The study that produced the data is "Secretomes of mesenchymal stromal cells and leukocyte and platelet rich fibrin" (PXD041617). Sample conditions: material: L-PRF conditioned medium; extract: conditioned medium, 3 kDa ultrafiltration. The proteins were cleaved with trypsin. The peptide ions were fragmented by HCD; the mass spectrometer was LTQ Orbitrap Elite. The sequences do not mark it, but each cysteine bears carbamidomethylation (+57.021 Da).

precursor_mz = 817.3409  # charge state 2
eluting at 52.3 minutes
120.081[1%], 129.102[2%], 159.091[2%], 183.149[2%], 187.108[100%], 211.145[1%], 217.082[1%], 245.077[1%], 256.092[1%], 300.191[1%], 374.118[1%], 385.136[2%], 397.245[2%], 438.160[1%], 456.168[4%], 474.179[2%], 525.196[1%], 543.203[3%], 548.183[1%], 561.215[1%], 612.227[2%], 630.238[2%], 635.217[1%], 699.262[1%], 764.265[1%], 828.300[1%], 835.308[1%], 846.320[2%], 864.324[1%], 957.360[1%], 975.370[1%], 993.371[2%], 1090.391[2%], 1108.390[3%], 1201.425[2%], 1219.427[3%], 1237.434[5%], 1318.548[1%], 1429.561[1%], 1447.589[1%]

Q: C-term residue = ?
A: A, alanine.

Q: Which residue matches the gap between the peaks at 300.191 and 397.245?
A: The gap is 97.054, which matches proline (P), residue mass 97.053.

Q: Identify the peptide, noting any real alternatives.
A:
  EGSEASSSEEDEPLPA, probability 99%

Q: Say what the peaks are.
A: int(PL-CO) = 183.15, y2 = 187.11, int(PL) = 211.15, int(SE) = 217.08, int(ED) = 245.08, b3-H2O = 256.09, y3 = 300.19, int(EED) = 374.12, b4-H2O = 385.14, y4 = 397.25, b5-H2O = 456.17, b5 = 474.18, b6-H2O = 543.20, b6 = 561.22, b7-H2O = 630.24, b9-H2O = 846.32, b9 = 864.32, b10 = 993.37, b11-H2O = 1090.39, b11 = 1108.39, b12-H2O = 1219.43, b12 = 1237.43, b14-H2O = 1429.56

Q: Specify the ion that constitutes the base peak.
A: The peak at m/z 187.108 is the ion y2, which here means the last 2 residues (PA), charge 1+.